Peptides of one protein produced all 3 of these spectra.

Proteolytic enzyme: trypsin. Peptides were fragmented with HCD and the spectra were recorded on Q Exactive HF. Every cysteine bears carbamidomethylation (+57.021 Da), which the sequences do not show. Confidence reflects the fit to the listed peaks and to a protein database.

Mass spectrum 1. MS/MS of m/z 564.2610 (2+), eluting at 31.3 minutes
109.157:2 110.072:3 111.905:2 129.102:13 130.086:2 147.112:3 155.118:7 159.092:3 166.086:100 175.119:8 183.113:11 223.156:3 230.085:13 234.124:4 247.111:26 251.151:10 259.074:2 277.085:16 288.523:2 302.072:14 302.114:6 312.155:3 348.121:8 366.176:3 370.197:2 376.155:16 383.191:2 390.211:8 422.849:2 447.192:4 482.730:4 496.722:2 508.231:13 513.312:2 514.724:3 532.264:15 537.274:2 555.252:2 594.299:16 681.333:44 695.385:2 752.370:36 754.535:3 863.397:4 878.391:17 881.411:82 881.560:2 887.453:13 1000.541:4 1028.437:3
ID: VM(+15.99)EASGFSQR
Assignment confidence: very strong, 99%
Runners-up: none in contention
Interpreted peaks:
881.411	y8
681.333	y6
752.370	y7
247.111	b2
277.085	M(+15.99)E internal
594.299	y5
376.155	b3
532.264	parent-CH4SO²⁺
183.113	b2-CH4SO
390.211	y3
348.121	M(+15.99)EA internal
175.119	y1
482.730	y9-CH4SO²⁺
863.397	y8-H2O
447.192	b4
1028.437	y9
514.724	y9²⁺
312.155	b3-CH4SO
383.191	b4-CH4SO
259.074	M(+15.99)E-H2O internal
537.274	y4
555.252	parent-H2O²⁺

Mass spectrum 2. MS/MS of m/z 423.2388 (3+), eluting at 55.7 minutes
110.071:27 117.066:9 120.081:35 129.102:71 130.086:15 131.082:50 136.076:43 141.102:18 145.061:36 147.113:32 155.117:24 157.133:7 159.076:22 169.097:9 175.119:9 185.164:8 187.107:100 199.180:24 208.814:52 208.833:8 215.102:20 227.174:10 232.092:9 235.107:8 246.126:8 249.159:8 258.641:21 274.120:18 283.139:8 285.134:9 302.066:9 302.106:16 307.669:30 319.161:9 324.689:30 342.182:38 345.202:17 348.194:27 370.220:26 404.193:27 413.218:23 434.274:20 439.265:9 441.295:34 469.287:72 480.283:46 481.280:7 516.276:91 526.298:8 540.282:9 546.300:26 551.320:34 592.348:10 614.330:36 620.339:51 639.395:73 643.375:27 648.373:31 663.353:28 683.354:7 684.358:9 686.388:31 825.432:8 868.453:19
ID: SAIKGYPASFVK
Assignment confidence: very strong, 99%
Runners-up: none in contention
Interpreted peaks:
129.102	y1-H2O
620.339	b6
131.082	a2
480.283	y4
136.076	immonium Y
120.081	immonium F
551.320	y5
147.113	y1
648.373	y6
324.689	y6²⁺
159.076	b2
868.453	y8
130.086	y1-NH3
592.348	a6
439.265	b5-H2O
Further peaks fit a co-eluting peptide: RVNVLGLPANSK (3+, m/z 423.25): b3 370.220, b4 469.287, y5 516.276, b6 639.395, y7 686.388

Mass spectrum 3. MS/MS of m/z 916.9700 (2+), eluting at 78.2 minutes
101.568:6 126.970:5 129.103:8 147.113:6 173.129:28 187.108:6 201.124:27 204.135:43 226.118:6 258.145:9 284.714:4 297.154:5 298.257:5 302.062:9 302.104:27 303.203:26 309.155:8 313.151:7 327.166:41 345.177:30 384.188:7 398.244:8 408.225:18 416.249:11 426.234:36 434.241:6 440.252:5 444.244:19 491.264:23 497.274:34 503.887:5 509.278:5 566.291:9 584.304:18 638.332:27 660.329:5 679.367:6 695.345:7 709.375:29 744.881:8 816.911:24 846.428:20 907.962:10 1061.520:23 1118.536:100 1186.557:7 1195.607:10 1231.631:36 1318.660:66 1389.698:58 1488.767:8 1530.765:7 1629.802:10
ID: SLGSVASIGNTHAFGMVGK
Assignment confidence: very strong, 99%
Runners-up: none in contention
Interpreted peaks:
1118.536	y11
1318.660	y13
1389.698	y14
204.135	y2
327.166	b4-H2O
1231.631	y12
426.234	b5-H2O
497.274	b6-H2O
345.177	b4
709.375	y7
173.129	a2
201.124	b2
638.332	y6
303.203	y3
816.911	y17²⁺
491.264	y5
1061.520	y10
846.428	y8
444.244	b5
584.304	b7-H2O
416.249	a5
1629.802	b17
907.962	parent-H2O²⁺
1195.607	b13
258.145	b3
744.881	y15²⁺
129.103	y1-H2O
1488.767	y15
695.345	y14²⁺
187.108	y2-NH3
434.241	y4
147.113	y1

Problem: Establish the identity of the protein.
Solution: FAD-dependent oxidoreductase (BSQ49_11245, A0A3Q8CZB4, Liquorilactobacillus hordei).

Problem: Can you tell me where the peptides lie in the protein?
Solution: VMEASGFSQR (266-275), SLGSVASIGNTHAFGMVGK (345-363), SAIKGYPASFVK (364-375).

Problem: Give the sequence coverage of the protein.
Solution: They cover 41 of 402 residues (10%).